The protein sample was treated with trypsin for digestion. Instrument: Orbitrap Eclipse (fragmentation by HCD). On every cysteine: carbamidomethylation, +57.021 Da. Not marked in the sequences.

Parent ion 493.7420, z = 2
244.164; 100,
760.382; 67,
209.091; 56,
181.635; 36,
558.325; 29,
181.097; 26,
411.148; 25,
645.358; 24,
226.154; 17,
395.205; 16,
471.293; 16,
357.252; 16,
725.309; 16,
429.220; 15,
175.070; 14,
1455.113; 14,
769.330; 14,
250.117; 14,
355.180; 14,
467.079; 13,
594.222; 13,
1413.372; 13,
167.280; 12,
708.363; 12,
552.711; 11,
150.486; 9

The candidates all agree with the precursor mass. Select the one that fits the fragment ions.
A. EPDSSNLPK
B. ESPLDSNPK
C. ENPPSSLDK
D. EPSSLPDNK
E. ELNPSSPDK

Final answer: A, EPDSSNLPK.

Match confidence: 0.99
Assigned peaks: 175.070 [int. SS], 209.091 [b2-H2O], 226.154 [y2-H2O], 244.164 [y2], 357.252 [y3], 411.148 [b4-H2O], 429.220 [y8(2+)], 471.293 [y4], 558.325 [y5], 645.358 [y6], 725.309 [b7-H2O], 760.382 [y7]